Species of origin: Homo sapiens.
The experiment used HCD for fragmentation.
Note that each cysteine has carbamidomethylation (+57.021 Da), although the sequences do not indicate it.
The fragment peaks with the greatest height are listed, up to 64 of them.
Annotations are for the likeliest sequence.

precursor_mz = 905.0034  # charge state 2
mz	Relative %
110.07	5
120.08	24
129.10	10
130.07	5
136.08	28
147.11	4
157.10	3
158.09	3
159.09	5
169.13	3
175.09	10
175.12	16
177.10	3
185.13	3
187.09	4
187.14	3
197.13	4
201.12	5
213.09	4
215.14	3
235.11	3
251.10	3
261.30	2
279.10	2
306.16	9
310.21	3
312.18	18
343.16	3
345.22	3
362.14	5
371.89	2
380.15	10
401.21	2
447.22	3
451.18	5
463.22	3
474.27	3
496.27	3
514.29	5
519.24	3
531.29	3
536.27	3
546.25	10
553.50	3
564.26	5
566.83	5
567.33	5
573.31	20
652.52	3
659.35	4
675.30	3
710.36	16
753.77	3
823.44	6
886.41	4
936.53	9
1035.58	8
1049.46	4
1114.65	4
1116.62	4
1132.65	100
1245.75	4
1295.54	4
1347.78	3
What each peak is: 147.11 [y1 +K]; 573.31 [y6]; 710.36 [y7 +H]; 823.44 [y8 +I]; 936.53 [y9 +L]; 1035.58 [y10 +V]; 1132.65 [y11 +P]; 566.83 [y11(2+)]; 1245.75 [y12 +L]; 185.13 [b2 +LA]; 463.22 [b4 +YD]; 564.26 [b5 +T]; 129.10 [y1-H2O]; 1114.65 [y11-H2O]; 546.25 [b5-H2O]; 659.35 [b6-H2O]; 536.27 [a5]; 169.13 [internal-PV-CO]; 187.14 [internal-TL-CO]; 197.13 [internal-PV]; 215.14 [internal-TL]; 235.11 [internal-AY]; 251.10 [internal-YD-CO]; 279.10 [internal-YD]; 310.21 [internal-LPV]; 362.14 [internal-YDT-H2O]; 380.15 [internal-YDT]; 451.18 [internal-AYDT]; 110.07 [imm(H)]; 136.08 [imm(Y)]; 567.33 [y11(2+) iso1]
Interpretation: LAYDTLPVLIHGNGPTK
Chance of being right: 99%
Close rivals: none close
Calculated mass: 1807.9832 Da
Mass error: +5.0 ppm
Bond coverage: 10 of 16
Source protein: Procollagen-lysine,2-oxoglutarate 5-dioxygenase 1 (PLOD1, Q02809)
Position in protein: 231-247
Protein's organism: Homo sapiens
Measured neutral mass: 1807.992 Da